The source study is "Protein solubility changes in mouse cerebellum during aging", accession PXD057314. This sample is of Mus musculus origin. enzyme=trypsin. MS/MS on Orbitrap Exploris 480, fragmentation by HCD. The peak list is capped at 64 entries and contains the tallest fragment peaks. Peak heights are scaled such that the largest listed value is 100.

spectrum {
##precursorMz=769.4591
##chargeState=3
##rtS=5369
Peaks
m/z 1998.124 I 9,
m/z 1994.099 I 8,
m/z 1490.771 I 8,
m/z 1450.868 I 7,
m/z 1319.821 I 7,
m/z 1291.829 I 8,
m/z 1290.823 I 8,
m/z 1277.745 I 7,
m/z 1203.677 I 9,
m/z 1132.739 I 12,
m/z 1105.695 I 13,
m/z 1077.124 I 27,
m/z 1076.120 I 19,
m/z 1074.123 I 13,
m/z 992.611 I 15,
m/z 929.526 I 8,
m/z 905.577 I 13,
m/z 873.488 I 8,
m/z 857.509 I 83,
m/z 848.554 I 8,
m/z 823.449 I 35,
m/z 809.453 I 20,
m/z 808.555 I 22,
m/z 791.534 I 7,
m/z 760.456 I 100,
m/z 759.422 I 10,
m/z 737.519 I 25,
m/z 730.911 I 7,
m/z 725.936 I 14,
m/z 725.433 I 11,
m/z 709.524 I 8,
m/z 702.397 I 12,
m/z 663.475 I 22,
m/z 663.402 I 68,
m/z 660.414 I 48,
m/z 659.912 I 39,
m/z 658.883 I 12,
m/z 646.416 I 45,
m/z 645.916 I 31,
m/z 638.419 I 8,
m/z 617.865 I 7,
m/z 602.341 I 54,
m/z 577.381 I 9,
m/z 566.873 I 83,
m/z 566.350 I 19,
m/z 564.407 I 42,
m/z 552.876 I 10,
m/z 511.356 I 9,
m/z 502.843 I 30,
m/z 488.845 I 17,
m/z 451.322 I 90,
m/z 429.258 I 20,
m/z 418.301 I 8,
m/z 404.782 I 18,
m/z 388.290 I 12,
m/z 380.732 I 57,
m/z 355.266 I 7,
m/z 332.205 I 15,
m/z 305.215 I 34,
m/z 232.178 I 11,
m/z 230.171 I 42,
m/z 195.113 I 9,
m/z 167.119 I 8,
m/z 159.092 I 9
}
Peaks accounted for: immonium W at 159.092 | int PP-CO at 167.119 | int PP at 195.113 | cleaved tag at 305.215 | y3^2 at 332.205 | y4^2 at 380.732 | b2^2 at 404.782 | y5^2 at 429.258 | y1 at 451.322 | b4^2 at 502.843 | y2 at 566.350 | b5^2 at 566.873 | b6^2 at 659.912 | b6^2+i at 660.414 | y3 at 663.402 | a1 at 709.524 | b7^2 at 725.433 | b7^2+i at 725.936 | b1 at 737.519 | y4 at 760.456 | b2-NH3 at 791.534 | b2 at 808.555 | y5 at 857.509 | b5 at 1132.739
Candidate sequences:
#1 (tmtpro)-K(tmtpro)APVQWMPPPDK(tmtpro) (high)
Modified residues: a TMTpro tag on the N-terminus, a TMTpro tag on K1 and a TMTpro tag on K12; Molecular formula: C89[13C]21H175N19[15N]6O25S; Calculated mass: 2305.3438 Da; Precursor mass error: +5.0 ppm; Share of listed intensity explained: 57%; Bond coverage: 10 of 11; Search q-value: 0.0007; Protein: BTB/POZ domain-containing protein KCTD8 (Kctd8, Q50H33); Precursor neutral mass: 2305.355 Da